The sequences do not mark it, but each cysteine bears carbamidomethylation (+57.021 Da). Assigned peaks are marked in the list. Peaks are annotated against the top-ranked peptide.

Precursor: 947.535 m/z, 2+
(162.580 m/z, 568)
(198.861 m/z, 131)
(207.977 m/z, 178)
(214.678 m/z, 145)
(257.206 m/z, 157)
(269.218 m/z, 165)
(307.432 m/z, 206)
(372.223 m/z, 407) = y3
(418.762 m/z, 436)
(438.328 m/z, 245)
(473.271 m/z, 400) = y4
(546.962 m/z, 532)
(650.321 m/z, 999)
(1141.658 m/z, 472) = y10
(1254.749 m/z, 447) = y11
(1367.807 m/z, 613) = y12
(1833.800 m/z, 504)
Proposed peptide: GQNQVIIEELAILTPQK
Conf.: high
Modified residues: none | Monoisotopic mass: 1893.0571 Da | Intensity explained: 35% | Bond coverage: 5 of 16 | Precursor neutral mass: 1893.055 Da | Order not fixed by the main ion series: G1-V5, E8-L13, P15-K17

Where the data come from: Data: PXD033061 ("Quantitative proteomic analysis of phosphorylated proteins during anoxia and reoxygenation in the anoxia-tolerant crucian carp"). Sample: Carassius carassius. The sample: material: brain; extract: phosphopeptides (TiO2 enrichment). Digestion of the proteins employed trypsin. For these measurements the instrument was Q Exactive.